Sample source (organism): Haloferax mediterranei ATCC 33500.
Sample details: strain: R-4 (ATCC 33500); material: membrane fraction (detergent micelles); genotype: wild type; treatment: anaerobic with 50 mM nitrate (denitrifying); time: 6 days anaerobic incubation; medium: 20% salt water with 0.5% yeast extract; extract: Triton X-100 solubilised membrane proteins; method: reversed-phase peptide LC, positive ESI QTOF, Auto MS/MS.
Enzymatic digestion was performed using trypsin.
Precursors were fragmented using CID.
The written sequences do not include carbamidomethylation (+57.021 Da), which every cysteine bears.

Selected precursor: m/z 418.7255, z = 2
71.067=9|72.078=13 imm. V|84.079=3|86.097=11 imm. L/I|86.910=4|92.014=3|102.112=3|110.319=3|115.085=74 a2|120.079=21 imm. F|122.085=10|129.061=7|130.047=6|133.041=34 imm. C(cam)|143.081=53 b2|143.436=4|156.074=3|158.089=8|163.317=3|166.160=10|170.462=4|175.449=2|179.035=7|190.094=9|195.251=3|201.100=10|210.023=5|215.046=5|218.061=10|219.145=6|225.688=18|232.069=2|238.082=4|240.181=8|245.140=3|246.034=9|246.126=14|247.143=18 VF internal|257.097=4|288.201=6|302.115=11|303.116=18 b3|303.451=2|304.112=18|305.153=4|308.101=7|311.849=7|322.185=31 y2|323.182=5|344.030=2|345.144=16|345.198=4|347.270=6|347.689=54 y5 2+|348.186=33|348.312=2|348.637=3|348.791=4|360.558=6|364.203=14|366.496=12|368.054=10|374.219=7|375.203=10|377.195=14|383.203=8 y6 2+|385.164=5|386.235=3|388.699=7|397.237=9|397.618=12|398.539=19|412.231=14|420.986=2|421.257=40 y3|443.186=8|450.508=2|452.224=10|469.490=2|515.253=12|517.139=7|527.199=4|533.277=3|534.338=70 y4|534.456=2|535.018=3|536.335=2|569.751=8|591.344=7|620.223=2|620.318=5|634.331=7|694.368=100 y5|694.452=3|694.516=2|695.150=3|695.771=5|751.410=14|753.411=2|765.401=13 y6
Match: AACLVFR
Confidence: 99%
Modified residues: only the fixed ones
Calculated monoisotopic mass: 835.4374 Da
Mass error: -1.2 ppm
Explained intensity: 49%
Cleavages seen: 5 of 6
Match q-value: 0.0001
Protein match: TATA-box-binding protein (tbp4, I3RA68)
Position in protein: 56-62
Taxon: Haloferax mediterranei
Residues the ladder does not order: F6-R7